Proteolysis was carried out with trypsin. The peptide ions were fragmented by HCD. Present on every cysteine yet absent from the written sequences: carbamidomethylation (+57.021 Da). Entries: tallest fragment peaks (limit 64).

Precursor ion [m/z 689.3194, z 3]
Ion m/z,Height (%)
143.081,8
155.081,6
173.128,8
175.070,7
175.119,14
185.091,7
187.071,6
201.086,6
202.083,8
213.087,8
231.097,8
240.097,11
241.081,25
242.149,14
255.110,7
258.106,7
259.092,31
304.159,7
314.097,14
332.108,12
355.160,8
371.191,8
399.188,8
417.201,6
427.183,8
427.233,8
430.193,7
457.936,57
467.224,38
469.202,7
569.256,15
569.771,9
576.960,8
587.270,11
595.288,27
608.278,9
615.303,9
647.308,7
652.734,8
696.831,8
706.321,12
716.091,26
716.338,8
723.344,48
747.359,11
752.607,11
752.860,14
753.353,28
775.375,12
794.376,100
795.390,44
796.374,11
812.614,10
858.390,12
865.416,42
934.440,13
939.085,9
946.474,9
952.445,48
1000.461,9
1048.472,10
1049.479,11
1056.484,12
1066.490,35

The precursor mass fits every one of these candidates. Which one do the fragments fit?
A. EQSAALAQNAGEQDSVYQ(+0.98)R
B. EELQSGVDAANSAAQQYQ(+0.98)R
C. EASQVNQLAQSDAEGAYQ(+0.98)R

Candidate B.

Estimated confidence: 99%
Fragment ions:
ion	m/z
internal-AA	143.081
y1+	175.119
internal-DA	187.071
internal-NS	202.083
a2+	231.097
b2-H2O+	241.081
internal-LQ	242.149
internal-DAA	258.106
b2+	259.092
y2+	304.159
internal-ELQ	371.191
y3+	467.224
y10++	569.256
b5+	587.270
y4+	595.288
y5-NH3+	706.321
y5+	723.344
y6+	794.376
b8+	858.390
y7+	865.416
y8-H2O+	934.440
y8+	952.445
b10+	1000.461
y9-H2O+	1048.472
y9-NH3+	1049.479
y9+	1066.490